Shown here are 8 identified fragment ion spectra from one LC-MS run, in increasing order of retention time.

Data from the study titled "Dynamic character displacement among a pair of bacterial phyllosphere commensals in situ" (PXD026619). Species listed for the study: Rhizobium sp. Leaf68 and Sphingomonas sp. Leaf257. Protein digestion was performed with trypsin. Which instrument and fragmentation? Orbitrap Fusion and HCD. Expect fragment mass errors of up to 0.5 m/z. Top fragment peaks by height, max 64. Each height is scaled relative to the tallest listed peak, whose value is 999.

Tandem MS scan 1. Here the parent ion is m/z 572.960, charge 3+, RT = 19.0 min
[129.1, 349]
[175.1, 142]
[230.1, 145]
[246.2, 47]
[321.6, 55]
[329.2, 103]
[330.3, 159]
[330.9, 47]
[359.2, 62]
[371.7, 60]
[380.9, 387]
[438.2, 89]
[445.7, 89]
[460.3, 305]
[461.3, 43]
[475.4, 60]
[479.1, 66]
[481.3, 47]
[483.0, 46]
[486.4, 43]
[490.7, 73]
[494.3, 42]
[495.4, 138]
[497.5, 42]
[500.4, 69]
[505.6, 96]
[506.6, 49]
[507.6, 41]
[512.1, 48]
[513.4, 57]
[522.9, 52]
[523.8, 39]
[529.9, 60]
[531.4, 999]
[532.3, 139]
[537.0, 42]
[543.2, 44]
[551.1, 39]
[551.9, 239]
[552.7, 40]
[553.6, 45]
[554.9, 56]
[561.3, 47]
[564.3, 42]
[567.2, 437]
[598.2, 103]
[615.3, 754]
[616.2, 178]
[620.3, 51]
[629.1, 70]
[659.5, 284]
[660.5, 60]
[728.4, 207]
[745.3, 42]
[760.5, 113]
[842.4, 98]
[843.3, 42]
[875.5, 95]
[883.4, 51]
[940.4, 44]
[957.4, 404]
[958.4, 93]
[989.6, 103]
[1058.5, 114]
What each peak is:
m/z 175.1: y1
m/z 246.2: y2
m/z 359.2: y3
m/z 460.3: y4
m/z 531.4: y5
m/z 659.5: y6
m/z 330.3: y6^2+
m/z 760.5: y7
m/z 380.9: y7^2+
m/z 875.5: y8
m/z 438.2: y8^2+
m/z 989.6: y9
m/z 495.4: y9^2+
m/z 551.9: y10^2+
m/z 329.2: b3
m/z 500.4: b5
m/z 615.3: b6
m/z 728.4: b7
m/z 842.4: b8
m/z 957.4: b9
m/z 479.1: b9^2+
m/z 1058.5: b10
m/z 529.9: b10^2+
m/z 513.4: y5-H2O
m/z 598.2: b6-NH3
m/z 940.4: b9-NH3
m/z 620.3: b12-H2O^2+
m/z 129.1: a1
m/z 567.2: parent-H2O^3+
m/z 461.3: y4 13C
m/z 532.3: y5 13C
m/z 616.2: b6 13C
m/z 660.5: y6 13C
m/z 843.3: b8 13C
m/z 958.4: b9 13C
Suggested sequence: RGDNGDINDTKATIAR
Probability: 0.99

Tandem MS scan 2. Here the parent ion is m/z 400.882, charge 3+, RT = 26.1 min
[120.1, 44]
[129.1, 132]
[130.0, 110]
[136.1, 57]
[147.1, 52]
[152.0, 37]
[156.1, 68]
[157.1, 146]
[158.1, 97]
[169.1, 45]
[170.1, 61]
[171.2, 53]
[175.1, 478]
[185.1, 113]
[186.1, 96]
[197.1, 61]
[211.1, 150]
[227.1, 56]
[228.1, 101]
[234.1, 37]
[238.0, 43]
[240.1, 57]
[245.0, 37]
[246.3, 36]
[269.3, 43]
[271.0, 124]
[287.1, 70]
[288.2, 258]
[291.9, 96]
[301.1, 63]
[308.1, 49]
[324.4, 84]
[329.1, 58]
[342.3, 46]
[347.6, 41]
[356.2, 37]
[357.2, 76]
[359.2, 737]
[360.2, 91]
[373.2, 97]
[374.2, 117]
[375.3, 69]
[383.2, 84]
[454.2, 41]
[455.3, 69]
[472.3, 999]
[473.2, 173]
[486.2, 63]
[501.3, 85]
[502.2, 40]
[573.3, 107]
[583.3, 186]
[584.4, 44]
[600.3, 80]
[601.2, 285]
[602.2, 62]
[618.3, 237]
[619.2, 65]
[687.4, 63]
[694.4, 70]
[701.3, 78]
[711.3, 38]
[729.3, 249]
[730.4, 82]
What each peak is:
m/z 175.1: y1
m/z 288.2: y2
m/z 359.2: y3
m/z 472.3: y4
m/z 600.3: y5
m/z 228.1: b2
m/z 357.2: b3
m/z 601.2: b5
m/z 157.1: y1-H2O
m/z 211.1: b2-NH3
m/z 329.1: a3
m/z 729.3: b6 or y6
m/z 360.2: y3 13C
m/z 473.2: y4 13C
m/z 602.2: b5 13C
Suggested sequence: AREDEQLAIR
Probability: 0.99

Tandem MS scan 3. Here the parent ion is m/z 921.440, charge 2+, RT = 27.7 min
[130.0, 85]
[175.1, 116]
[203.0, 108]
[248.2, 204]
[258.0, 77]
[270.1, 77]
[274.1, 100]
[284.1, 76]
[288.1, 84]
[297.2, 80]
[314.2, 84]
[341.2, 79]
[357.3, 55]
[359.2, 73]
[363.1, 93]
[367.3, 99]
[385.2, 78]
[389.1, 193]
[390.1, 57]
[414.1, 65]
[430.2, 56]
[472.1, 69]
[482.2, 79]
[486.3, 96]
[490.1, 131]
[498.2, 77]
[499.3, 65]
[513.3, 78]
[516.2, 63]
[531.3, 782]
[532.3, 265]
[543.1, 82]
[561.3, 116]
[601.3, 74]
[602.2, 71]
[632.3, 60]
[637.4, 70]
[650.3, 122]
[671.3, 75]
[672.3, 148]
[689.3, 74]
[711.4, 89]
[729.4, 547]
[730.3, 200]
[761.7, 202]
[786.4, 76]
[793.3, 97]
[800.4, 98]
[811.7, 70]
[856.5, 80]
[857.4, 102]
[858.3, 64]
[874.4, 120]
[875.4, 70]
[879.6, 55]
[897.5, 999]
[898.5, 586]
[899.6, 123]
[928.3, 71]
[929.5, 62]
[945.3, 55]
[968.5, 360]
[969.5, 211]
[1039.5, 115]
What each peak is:
m/z 248.2: y2
m/z 363.1: y3
m/z 531.3: y5
m/z 632.3: y6
m/z 729.4: y7
m/z 800.4: y8
m/z 897.5: y9
m/z 968.5: y10
m/z 1039.5: y11
m/z 203.0: b2
m/z 274.1: b3
m/z 389.1: b4
m/z 490.1: b5
m/z 561.3: b6
m/z 689.3: b7
m/z 874.4: b9
m/z 945.3: b10
m/z 130.0: y1-NH3
m/z 513.3: y5-H2O
m/z 711.4: y7-H2O
m/z 879.6: y9-H2O
m/z 472.1: b5-H2O
m/z 543.1: b6-H2O
m/z 671.3: b7-H2O
m/z 672.3: b7-NH3
m/z 786.4: b8-NH3
m/z 857.4: b9-NH3
m/z 928.3: b10-NH3
m/z 175.1: a2
m/z 390.1: b4 13C
m/z 532.3: y5 13C
m/z 730.3: y7 13C
m/z 858.3: b9-NH3 13C
m/z 875.4: b9 13C
m/z 898.5: y9 13C
m/z 969.5: y10 13C
Suggested sequence: MAADTAQNAAPAPTPADTK
Probability: 0.99

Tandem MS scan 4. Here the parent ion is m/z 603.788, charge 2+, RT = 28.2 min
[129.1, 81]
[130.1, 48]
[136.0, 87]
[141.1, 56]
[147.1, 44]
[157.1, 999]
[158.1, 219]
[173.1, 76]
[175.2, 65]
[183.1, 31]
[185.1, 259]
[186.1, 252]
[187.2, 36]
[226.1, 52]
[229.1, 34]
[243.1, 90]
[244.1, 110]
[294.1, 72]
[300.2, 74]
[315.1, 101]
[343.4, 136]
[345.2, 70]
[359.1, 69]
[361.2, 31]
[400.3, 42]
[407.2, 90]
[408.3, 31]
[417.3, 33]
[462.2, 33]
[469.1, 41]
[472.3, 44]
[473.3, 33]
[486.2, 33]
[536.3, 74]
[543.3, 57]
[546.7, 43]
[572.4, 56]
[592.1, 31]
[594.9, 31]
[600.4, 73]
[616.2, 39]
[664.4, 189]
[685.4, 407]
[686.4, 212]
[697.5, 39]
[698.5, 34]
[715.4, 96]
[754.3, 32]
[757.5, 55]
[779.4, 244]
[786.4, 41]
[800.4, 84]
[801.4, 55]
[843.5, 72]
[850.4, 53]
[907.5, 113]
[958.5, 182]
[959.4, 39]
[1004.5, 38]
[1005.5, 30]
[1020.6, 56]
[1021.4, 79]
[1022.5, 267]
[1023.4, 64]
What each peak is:
m/z 147.1: y1
m/z 294.1: y2
m/z 407.2: y3
m/z 536.3: y4
m/z 664.4: y6
m/z 779.4: y7
m/z 850.4: y8
m/z 907.5: y9
m/z 1022.5: y10
m/z 185.1: b2
m/z 300.2: b3
m/z 543.3: b6
m/z 600.4: b7
m/z 800.4: b9
m/z 129.1: y1-H2O
m/z 1004.5: y10-H2O
m/z 157.1: a2
m/z 400.3: a5
m/z 594.9: parent-H2O^2+
m/z 408.3: y3 13C
m/z 801.4: b9 13C
m/z 1023.4: y10 13C
Suggested sequence: AIDGADGAELM[Oxidation]K
Probability: 0.99

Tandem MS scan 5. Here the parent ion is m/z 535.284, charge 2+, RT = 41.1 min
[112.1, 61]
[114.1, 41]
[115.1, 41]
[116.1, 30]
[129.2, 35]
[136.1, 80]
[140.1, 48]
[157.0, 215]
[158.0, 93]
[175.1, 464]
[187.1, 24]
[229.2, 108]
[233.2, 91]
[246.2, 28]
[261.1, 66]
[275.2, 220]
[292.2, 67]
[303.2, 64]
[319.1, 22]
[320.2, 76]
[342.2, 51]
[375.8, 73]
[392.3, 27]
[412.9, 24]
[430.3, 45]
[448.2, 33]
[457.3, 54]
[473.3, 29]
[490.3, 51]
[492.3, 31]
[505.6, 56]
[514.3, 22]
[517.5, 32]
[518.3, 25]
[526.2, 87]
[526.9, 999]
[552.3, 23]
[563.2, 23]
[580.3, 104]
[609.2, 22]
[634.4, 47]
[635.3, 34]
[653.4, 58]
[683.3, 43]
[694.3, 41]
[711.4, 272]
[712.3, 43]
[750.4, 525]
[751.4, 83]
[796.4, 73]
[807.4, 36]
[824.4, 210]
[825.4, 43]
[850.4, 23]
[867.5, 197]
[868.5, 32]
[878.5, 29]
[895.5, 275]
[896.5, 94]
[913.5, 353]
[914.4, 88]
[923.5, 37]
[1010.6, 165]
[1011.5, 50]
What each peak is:
m/z 175.1: y1
m/z 246.2: y2
m/z 490.3: y4
m/z 653.4: y5
m/z 750.4: y6
m/z 375.8: y6^2+
m/z 913.5: y7
m/z 457.3: y7^2+
m/z 320.2: b2
m/z 580.3: b4
m/z 711.4: b5
m/z 824.4: b6
m/z 895.5: b7
m/z 157.0: y1-H2O
m/z 229.2: y2-NH3
m/z 342.2: y3-NH3
m/z 473.3: y4-NH3
m/z 303.2: b2-NH3
m/z 563.2: b4-NH3
m/z 694.3: b5-NH3
m/z 807.4: b6-NH3
m/z 878.5: b7-NH3
m/z 129.2: a1
m/z 292.2: a2
m/z 552.3: a4
m/z 683.3: a5
m/z 796.4: a6
m/z 867.5: a7
m/z 526.2: parent-H2O^2+
m/z 136.1: imm(Y)
m/z 712.3: b5 13C
m/z 751.4: y6 13C
m/z 825.4: b6 13C
m/z 914.4: y7 13C
Suggested sequence: RYPYMLAR
Probability: 0.99

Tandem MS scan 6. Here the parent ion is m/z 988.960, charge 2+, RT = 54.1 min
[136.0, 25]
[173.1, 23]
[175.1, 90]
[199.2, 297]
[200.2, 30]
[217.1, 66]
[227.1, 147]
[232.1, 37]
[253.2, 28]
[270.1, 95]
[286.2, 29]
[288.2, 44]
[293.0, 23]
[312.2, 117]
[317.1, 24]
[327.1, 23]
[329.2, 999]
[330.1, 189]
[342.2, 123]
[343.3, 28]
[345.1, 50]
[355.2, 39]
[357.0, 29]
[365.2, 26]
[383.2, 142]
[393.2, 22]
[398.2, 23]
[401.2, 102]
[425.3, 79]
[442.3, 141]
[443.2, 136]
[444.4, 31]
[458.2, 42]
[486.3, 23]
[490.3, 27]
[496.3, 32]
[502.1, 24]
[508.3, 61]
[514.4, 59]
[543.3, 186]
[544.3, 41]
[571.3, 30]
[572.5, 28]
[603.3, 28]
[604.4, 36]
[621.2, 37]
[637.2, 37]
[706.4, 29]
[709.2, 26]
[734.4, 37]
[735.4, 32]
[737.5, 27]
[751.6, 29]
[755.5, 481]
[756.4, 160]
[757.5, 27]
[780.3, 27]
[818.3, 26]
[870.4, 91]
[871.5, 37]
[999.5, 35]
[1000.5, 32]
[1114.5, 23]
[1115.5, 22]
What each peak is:
m/z 175.1: y1
m/z 232.1: y2
m/z 329.2: y3
m/z 442.3: y4
m/z 543.3: y5
m/z 755.5: y7
m/z 870.4: y8
m/z 999.5: y9
m/z 1114.5: y10
m/z 227.1: b2
m/z 342.2: b3
m/z 443.2: b4
m/z 514.4: b5
m/z 571.3: b6
m/z 734.4: b7
m/z 312.2: y3-NH3
m/z 737.5: y7-H2O
m/z 496.3: b5-H2O
m/z 199.2: a2
m/z 486.3: a5
m/z 706.4: a7
m/z 544.3: y5 13C
m/z 756.4: y7 13C
m/z 871.5: y8 13C
Suggested sequence: IIDTAGYEDEDPDTLPGR
Probability: 0.99

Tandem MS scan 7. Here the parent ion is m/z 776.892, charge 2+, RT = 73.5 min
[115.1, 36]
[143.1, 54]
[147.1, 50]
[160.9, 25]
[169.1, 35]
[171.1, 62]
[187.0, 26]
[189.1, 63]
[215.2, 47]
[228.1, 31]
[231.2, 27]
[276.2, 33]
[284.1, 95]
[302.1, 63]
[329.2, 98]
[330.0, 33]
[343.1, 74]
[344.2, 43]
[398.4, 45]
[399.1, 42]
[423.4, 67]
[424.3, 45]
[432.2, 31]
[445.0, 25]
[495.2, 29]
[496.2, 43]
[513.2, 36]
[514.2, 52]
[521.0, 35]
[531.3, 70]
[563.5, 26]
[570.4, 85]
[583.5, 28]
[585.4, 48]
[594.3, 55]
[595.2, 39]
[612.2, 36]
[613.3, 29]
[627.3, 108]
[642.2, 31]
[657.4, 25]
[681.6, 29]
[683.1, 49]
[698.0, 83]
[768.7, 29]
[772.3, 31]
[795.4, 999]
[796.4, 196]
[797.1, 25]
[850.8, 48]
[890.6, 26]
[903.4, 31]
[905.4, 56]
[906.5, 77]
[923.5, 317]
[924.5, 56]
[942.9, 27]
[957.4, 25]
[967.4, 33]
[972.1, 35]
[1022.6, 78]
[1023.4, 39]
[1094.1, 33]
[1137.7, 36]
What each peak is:
m/z 276.2: y2
m/z 423.4: y3
m/z 570.4: y4
m/z 627.3: y5
m/z 795.4: y7
m/z 923.5: y8
m/z 1022.6: y9
m/z 1137.7: y10
m/z 189.1: b2
m/z 302.1: b3
m/z 531.3: b5
m/z 906.5: y8-NH3
m/z 171.1: b2-H2O
m/z 284.1: b3-H2O
m/z 513.2: b5-H2O
m/z 514.2: b5-NH3
m/z 612.2: b6-H2O
m/z 796.4: y7 13C
m/z 924.5: y8 13C
Suggested sequence: STLNDVQPAGFFTR
Probability: 0.99

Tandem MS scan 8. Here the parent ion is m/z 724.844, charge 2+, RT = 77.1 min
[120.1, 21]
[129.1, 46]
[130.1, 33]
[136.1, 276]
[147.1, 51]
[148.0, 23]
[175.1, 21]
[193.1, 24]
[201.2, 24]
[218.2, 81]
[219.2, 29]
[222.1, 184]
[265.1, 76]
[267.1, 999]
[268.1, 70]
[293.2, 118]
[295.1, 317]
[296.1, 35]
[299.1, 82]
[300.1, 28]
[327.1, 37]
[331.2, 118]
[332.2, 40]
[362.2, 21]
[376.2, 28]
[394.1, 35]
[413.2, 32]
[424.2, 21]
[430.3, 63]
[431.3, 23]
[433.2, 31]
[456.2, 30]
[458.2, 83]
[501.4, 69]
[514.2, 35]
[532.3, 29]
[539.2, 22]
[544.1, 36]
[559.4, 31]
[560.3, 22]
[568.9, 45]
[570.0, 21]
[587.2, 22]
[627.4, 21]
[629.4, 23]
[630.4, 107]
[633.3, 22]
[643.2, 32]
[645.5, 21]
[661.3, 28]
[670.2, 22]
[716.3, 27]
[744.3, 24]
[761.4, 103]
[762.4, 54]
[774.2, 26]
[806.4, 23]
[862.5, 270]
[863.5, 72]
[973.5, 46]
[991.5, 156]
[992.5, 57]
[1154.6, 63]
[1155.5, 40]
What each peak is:
m/z 147.1: y1
m/z 218.2: y2
m/z 331.2: y3
m/z 501.4: y5
m/z 630.4: y6
m/z 761.4: y7
m/z 862.5: y8
m/z 991.5: y9
m/z 1154.6: y10
m/z 295.1: b2
m/z 458.2: b3
m/z 587.2: b4
m/z 129.1: y1-H2O
m/z 201.2: y2-NH3
m/z 413.2: y4-NH3
m/z 744.3: y7-NH3
m/z 973.5: y9-H2O
m/z 670.2: b5-H2O
m/z 267.1: a2
m/z 136.1: imm(Y)
m/z 762.4: y7 13C
m/z 863.5: y8 13C
m/z 992.5: y9 13C
m/z 1155.5: y10 13C
Suggested sequence: MYYETMEAVLAK
Probability: 0.99